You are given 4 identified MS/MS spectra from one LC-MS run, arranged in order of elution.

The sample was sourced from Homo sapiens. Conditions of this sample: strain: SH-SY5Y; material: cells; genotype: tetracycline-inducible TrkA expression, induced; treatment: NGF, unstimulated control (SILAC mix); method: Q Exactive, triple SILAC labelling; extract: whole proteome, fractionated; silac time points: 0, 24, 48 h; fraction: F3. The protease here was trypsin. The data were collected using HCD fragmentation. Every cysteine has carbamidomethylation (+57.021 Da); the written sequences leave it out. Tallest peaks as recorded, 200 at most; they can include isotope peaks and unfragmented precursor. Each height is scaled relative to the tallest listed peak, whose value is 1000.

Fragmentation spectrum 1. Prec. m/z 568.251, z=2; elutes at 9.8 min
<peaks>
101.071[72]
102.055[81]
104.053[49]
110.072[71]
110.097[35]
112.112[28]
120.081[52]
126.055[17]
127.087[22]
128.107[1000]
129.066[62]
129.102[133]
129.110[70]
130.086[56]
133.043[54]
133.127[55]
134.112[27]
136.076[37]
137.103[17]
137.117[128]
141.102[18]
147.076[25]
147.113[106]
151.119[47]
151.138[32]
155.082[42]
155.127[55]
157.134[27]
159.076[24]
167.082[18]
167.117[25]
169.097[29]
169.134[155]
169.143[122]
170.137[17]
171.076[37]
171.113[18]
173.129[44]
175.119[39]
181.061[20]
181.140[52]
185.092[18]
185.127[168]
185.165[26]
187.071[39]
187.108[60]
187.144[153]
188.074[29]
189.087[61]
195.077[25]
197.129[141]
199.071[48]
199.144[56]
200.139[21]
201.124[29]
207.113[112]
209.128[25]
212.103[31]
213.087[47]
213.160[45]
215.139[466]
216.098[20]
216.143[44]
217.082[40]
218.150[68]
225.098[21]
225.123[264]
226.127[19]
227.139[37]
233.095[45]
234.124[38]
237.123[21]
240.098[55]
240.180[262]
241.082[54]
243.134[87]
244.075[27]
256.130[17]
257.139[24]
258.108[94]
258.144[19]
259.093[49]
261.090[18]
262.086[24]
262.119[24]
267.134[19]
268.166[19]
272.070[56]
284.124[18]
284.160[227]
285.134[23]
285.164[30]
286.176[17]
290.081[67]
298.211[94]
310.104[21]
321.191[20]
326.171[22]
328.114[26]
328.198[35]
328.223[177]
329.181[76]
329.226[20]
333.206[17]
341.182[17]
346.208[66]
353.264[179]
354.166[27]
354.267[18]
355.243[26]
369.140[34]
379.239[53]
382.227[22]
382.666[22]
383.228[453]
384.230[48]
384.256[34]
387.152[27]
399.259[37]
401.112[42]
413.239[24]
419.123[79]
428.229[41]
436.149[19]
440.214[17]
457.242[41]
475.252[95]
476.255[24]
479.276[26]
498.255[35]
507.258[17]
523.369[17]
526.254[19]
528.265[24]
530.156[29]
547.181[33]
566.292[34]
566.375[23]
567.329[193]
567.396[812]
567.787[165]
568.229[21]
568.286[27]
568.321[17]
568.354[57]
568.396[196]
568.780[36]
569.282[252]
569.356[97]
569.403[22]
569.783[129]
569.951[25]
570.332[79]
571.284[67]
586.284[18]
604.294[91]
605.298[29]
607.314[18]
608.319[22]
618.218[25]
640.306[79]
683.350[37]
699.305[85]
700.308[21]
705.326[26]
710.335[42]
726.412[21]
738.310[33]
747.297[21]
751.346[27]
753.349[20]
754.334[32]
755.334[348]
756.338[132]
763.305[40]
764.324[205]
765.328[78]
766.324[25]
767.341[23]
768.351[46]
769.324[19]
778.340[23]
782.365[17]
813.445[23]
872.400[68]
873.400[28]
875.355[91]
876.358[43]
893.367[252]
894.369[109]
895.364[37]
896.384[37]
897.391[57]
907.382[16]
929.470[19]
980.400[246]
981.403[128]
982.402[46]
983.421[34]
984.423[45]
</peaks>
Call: [Acetyl]-LSECEEQAK (99%)
Mods: acetylation on the N-terminus; Formula: C45H74N12O20S; Intensity explained: 33%; Species: Homo sapiens; Neutral mass: 1134.487 Da
Annotation:
- Imm-Q, 101.07
- Imm-E, 102.06
- a1, 128.11
- y1-H2O, 129.10
- a1 isotope, 129.11
- y1-NH3, 130.09
- Imm-C(cam), 133.04
- y1, 147.11
- y2-H2O, 200.14
- y2-NH3, 201.12
- a2, 215.14
- a2 isotope, 216.14
- y2, 218.15
- b2-H2O, 225.12
- b2-H2O isotope, 226.13
- b2, 243.13
- y3-H2O, 328.20
- y3-NH3, 329.18
- y3, 346.21
- b3-H2O, 354.17
- int EEQ-H2O, 369.14
- y6^2, 382.67
- int EEQ, 387.15
- int ECE-H2O, 401.11
- int ECE, 419.12
- y4-H2O, 457.24
- y4, 475.25
- y4 isotope, 476.26
- int CEEQ, 547.18
- y5-H2O, 586.28
- y5, 604.29
- y5 isotope, 605.30
- y6-NH3, 747.30
- y6, 764.32
- y6 isotope, 765.33
- y7-H2O, 875.36
- y7-H2O isotope, 876.36
- y7, 893.37
- y7 isotope, 894.37
- y8, 980.40
- y8 isotope, 981.40
- y8 2nd isotope, 982.40

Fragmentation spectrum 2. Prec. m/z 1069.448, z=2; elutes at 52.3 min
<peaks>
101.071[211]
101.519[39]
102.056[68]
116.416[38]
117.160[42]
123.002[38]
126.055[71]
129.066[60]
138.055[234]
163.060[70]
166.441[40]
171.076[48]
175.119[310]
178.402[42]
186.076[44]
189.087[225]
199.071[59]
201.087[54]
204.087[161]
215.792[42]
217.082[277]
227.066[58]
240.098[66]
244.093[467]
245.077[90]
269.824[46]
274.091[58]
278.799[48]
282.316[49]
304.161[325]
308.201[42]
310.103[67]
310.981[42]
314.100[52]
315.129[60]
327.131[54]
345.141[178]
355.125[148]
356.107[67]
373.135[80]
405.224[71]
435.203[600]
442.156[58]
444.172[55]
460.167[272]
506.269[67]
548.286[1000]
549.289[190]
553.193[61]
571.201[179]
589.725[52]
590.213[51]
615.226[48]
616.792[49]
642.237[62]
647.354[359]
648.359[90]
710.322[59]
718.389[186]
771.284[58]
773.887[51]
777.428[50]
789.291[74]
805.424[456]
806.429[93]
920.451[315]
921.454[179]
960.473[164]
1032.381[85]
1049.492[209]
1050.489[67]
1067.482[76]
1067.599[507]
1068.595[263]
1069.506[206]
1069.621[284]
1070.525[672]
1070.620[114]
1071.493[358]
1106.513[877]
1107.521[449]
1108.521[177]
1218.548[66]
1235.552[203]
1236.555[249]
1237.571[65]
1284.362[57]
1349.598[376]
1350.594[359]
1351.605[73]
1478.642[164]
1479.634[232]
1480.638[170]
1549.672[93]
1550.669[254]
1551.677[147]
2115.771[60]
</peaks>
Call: SEQDQ[Deamidated]AENEGEDSAVLMER (99%)
Mods: deamidation on Q5; Formula: C83H132N24O40S; Intensity explained: 66%; Neutral mass: 2136.881 Da
Annotation:
- Imm-Q, 101.07
- Imm-E, 102.06
- y1, 175.12
- a2, 189.09
- b2-H2O, 199.07
- int Q[Deamidated]A, 201.09
- b2, 217.08
- int QD, 244.09
- int DQ[Deamidated], 245.08
- y2, 304.16
- int AEN, 315.13
- b3-H2O, 327.13
- b3, 345.14
- int EQD-H2O, 355.13
- int EQD, 373.14
- y3, 435.20
- b4-H2O, 442.16
- int QDQ[Deamidated]A, 444.17
- b4, 460.17
- y4, 548.29
- y4 isotope, 549.29
- b5-H2O, 571.20
- b6-H2O, 642.24
- y5, 647.35
- y5 isotope, 648.36
- y6, 718.39
- b7-H2O, 771.28
- b7, 789.29
- y7, 805.42
- y7 isotope, 806.43
- y8, 920.45
- y8 isotope, 921.45
- b9, 1032.38
- y9, 1049.49
- y9 isotope, 1050.49
- y10, 1106.51
- y10 isotope, 1107.52
- y10 2nd isotope, 1108.52
- y11, 1235.55
- y11 isotope, 1236.56
- y12, 1349.60
- y12 isotope, 1350.59
- y12 2nd isotope, 1351.61
- y13, 1478.64
- y13 isotope, 1479.63
- y13 2nd isotope, 1480.64
- y14, 1549.67

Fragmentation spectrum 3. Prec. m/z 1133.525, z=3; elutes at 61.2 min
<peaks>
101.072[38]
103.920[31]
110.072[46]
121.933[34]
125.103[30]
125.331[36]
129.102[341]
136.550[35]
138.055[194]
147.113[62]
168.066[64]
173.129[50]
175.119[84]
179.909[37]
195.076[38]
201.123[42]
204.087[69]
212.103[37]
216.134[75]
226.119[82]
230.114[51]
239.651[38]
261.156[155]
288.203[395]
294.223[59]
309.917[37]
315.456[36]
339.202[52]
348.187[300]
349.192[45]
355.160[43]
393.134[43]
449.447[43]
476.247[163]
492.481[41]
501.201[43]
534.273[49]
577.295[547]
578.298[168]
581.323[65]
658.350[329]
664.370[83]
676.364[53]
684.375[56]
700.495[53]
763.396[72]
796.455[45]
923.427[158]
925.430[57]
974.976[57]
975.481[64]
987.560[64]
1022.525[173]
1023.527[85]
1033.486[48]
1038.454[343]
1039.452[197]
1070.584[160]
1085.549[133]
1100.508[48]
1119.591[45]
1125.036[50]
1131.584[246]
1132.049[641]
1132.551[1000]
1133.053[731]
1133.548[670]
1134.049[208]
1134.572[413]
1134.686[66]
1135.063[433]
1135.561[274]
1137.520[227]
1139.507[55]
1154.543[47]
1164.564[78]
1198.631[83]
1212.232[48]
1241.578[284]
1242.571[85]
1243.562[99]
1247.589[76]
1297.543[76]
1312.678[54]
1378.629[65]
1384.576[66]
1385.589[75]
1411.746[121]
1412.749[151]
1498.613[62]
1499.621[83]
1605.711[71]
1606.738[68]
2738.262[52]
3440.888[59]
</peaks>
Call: ISKPQELSSDLNVGDTSQNSCVDCSVTQSNK at M+1 (90%)
Mods: only the fixed ones; Formula: C135H225N41O57S2; Intensity explained: 35%; Species: Homo sapiens; Neutral mass: 3397.553 Da (M+1 peak)
Annotation:
- Imm-Q, 101.07
- y1-H2O, 129.10
- y1, 147.11
- a2, 173.13
- b2, 201.12
- int SK, 216.13
- int PQ, 226.12
- y4-NH3^2, 230.11
- y2, 261.16
- y3, 348.19
- y3 isotope, 349.19
- int PQE, 355.16
- y4, 476.25
- b10-H2O^2, 534.27
- y5, 577.30
- y5 isotope, 578.30
- y6-H2O, 658.35
- y6, 676.36
- y7, 763.40
- b7, 796.46
- y8, 923.43
- y9, 1038.45
- y9 isotope, 1039.45
- b10, 1085.55
- y10, 1137.52
- b11, 1198.63
- y11, 1297.54
- b12, 1312.68
- y12, 1384.58
- y12 isotope, 1385.59
- b13, 1411.75
- b13 isotope, 1412.75
- y13, 1498.61
- y13 isotope, 1499.62

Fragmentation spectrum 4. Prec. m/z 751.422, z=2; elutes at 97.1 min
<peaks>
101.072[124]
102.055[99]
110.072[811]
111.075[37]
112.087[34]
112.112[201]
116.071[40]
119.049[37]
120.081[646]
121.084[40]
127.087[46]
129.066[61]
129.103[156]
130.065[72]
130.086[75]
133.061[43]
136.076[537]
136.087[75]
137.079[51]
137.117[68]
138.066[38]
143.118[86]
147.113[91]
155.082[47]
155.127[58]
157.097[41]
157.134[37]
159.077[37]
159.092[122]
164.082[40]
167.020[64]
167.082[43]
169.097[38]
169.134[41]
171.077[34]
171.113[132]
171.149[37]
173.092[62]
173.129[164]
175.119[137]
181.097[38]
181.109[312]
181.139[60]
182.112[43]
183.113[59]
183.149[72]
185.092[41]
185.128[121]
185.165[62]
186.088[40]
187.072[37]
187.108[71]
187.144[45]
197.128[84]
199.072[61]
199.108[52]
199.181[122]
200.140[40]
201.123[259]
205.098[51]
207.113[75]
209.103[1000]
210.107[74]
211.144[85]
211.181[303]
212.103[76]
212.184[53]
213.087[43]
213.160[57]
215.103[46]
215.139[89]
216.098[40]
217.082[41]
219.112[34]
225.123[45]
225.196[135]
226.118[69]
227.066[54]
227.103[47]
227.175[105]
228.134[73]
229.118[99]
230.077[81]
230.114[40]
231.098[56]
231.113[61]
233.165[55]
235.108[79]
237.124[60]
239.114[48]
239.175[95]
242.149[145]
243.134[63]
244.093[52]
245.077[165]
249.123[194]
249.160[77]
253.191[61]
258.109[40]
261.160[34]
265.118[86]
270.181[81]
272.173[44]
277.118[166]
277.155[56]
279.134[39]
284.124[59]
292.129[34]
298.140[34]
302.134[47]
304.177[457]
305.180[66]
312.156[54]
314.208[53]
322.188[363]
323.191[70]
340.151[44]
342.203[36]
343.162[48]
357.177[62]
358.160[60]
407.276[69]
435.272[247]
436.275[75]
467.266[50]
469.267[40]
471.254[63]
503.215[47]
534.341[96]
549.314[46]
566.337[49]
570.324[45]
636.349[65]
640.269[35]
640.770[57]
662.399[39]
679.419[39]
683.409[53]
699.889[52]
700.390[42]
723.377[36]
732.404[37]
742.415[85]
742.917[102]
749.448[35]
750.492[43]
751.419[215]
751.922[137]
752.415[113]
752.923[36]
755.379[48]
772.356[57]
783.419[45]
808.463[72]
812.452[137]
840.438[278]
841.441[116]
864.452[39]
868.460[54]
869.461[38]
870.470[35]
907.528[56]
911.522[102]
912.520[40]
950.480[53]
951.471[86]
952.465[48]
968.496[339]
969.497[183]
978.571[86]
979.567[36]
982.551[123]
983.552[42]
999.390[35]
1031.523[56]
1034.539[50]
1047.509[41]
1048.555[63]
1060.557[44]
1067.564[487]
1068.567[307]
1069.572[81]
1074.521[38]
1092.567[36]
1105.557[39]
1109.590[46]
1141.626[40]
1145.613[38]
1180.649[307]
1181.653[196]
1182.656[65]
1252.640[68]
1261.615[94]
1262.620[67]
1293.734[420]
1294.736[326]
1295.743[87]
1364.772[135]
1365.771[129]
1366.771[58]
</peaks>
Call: HALIVQGFSFLNR (99%)
Mods: none; Formula: C70H108N20O17; Intensity explained: 51%; Species: Homo sapiens; Neutral mass: 1500.829 Da
Annotation:
- Imm-Q, 101.07
- Imm-H, 110.07
- Imm-H isotope, 111.08
- Imm-R-NH3, 112.09
- Imm-F, 120.08
- Imm-F isotope, 121.08
- int AL-CO, 157.13
- y1, 175.12
- a2, 181.11
- a2 isotope, 182.11
- int AL, 185.13
- int IV-CO, 185.17
- int QG, 186.09
- int LI-CO, 199.18
- int VQ-CO, 200.14
- int GF, 205.10
- int FS-CO, 207.11
- b2, 209.10
- b2 isotope, 210.11
- int IV, 213.16
- int LI, 227.18
- int VQ, 228.13
- int FL-CO, 233.17
- int FS, 235.11
- int FL, 261.16
- int GFS, 292.13
- b3-H2O, 304.18
- b3-H2O isotope, 305.18
- b3, 322.19
- b3 isotope, 323.19
- a4, 407.28
- b4, 435.27
- b4 isotope, 436.28
- b5, 534.34
- y4, 549.31
- y5, 636.35
- b6, 662.40
- precursor-H2O^2, 742.42
- precursor-H2O^2 isotope, 742.92
- precursor^2, 751.42
- precursor^2 isotope, 751.92
- y6, 783.42
- y7, 840.44
- y7 isotope, 841.44
- y8-H2O, 950.48
- y8-NH3, 951.47
- y8, 968.50
- y8 isotope, 969.50
- y9, 1067.56
- y9 isotope, 1068.57
- y9 2nd isotope, 1069.57
- y10, 1180.65
- y10 isotope, 1181.65
- y10 2nd isotope, 1182.66
- y11, 1293.73
- y11 isotope, 1294.74
- y11 2nd isotope, 1295.74
- y12, 1364.77
- y12 isotope, 1365.77
- y12 2nd isotope, 1366.77